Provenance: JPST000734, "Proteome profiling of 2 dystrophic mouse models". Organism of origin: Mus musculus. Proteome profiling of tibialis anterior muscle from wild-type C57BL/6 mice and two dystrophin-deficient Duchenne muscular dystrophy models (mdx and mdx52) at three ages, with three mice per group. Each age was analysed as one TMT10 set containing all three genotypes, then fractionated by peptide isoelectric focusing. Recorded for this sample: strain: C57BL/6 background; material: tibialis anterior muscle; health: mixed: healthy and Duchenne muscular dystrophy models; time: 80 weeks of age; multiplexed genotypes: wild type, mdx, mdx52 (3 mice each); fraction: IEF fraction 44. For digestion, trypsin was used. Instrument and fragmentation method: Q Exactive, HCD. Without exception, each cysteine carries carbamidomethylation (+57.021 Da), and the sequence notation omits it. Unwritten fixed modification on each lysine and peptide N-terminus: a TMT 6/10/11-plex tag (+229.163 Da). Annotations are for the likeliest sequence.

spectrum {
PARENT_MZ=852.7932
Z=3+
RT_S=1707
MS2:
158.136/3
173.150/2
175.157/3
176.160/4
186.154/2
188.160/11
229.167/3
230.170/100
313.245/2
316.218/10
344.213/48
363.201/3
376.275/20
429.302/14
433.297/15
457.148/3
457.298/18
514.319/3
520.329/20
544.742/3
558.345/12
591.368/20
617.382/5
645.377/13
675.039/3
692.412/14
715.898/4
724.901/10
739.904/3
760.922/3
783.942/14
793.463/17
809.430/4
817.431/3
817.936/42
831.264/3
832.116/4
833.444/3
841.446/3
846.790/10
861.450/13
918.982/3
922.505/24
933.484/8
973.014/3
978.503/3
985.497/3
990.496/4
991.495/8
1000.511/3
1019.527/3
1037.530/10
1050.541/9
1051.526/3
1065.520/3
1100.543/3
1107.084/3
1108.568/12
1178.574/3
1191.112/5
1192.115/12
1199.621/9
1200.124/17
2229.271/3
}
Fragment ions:
tag ion 230.17
a1 316.22
b1 344.21
y1 376.28
a2 429.30
y2 433.30
b2 457.30
y3 520.33
b3 558.35
y4 591.37
a4 617.38
b4 645.38
y5 692.41
b9-H2O++ 715.90
b9++ 724.90
y11++ 783.94
y6 793.46
b11-NH3++ 809.43
b11++ 817.94
prec-H2O+++ 846.79
b6 861.45
y7 922.51
b7 990.50
y15-NH3++ 991.50
y8-H2O 1019.53
y8 1037.53
y16++ 1050.54
y17++ 1107.08
y9 1108.57
Best hit: NLTSSEETKADETTASGK
Assignment confidence: secure
Mods: only the fixed ones
Theoretical neutral mass: 2555.3535 Da
Precursor mass error: +1.7 ppm
Bonds covered: 15 of 17
Species: Mus musculus
Precursor neutral mass: 2555.358 Da
Order not fixed by the main ion series: S5-E6, T8-K9